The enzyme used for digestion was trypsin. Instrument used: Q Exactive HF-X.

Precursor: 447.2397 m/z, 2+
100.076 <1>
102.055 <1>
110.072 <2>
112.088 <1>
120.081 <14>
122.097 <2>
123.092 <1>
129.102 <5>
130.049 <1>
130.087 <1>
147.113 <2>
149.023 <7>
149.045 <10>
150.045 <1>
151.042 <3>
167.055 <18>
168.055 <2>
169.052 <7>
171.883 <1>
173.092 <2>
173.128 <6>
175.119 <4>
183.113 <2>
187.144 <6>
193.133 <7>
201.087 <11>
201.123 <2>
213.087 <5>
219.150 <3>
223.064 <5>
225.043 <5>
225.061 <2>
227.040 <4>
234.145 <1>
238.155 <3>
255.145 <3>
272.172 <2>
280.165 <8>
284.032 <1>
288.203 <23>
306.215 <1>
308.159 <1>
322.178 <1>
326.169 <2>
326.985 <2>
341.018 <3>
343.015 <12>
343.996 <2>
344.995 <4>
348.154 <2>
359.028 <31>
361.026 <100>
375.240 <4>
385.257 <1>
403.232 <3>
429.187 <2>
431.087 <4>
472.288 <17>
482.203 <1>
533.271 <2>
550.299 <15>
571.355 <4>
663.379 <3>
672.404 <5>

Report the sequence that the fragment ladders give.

The neutral mass of the precursor (m/z 447.2397, 2+) is 892.465 Da.

y series | from C-terminus | start H2O + H+ (19.018):
y1 175.119: +156.101 = R
y2 288.203: +113.084 = L/I
y3 403.232: +115.029 = D
y4 550.299: +147.067 = F
y5 663.379: +113.080 = L/I
How far from the last y ion to MH+? 230.09 = possibly E + T, or M + V (order not shown)

Putting the steps together: [230.09 Da]LFDLR. This is not a full sequence. L = Leu or Ile.

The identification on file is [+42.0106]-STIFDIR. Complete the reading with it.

230.09: [+42.0106]-ST, 230.090 by calculation
Whole peptide: calculated 892.465 Da, measured 892.465.

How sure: 0.99
Matched peaks: a1 at 102.055, immonium R-NH3 at 112.088, immonium F at 120.081, b1 at 130.049, y1 at 175.119, b2-H2O at 213.087, y2 at 288.203, b3-H2O at 326.169, y3 at 403.232, y4-NH3 at 533.271, y4 at 550.299, y5 at 663.379